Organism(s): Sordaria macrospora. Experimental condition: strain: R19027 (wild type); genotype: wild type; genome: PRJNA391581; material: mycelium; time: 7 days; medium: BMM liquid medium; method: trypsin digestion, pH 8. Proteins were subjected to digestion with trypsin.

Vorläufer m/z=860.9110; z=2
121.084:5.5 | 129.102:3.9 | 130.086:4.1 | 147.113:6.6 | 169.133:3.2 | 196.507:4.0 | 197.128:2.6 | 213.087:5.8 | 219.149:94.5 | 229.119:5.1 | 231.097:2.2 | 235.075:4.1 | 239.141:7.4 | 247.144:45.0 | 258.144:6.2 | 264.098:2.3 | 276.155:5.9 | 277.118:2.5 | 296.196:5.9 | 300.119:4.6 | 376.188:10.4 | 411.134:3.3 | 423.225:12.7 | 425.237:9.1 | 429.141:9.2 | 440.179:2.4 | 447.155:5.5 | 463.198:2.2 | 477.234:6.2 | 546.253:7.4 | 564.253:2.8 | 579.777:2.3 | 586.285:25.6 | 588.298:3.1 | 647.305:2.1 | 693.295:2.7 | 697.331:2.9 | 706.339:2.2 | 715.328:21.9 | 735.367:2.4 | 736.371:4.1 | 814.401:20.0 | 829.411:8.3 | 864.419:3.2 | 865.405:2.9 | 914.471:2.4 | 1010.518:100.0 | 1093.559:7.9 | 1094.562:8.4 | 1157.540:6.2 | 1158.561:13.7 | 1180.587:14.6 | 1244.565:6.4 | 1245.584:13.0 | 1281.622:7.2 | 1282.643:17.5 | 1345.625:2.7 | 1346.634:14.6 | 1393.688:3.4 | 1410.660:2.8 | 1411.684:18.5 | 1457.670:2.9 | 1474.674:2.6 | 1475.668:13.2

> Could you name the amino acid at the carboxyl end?
Lysine, i.e. K.

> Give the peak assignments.
| m/z | ion |
|---|---|
| 1010.52 | y8 |
| 219.15 | a2 |
| 247.14 | b2 |
| 586.29 | y4 |
| 715.33 | y5 |
| 814.40 | y6 |
| 1180.59 | y10-64 |
| 423.23 | y3 |
| 376.19 | b3 |
| 425.24 | internal PVVE |
| 1094.56 | y9-64 isotope |
| 1093.56 | y9-64 |
| 546.25 | b5-18 |
| 147.11 | y1 |
| 1157.54 | y9 |
| 258.14 | y2-18 |
| 477.23 | b4 |
| 276.16 | y2 |
| 296.20 | internal PVV |
| 213.09 | internal ET-18 |
| 229.12 | internal VE |
| 130.09 | y1-17 |
| 235.08 | internal SM(ox) |
| 129.10 | y1-18 |
| 169.13 | internal PV-28 |
| 588.30 | internal PVVEY |
| 693.30 | b6-18 |
| 1345.63 | y11 |
| 1474.67 | y12 |
| 197.13 | internal PV |
| 277.12 | internal FE |
| 440.18 | internal EYF |
| 735.37 | internal PVVEYF |
| 231.10 | internal ET |
| 647.31 | b6-64 |

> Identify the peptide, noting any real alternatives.
FVETSM(ox)PVVEYFEK (confident, 99%)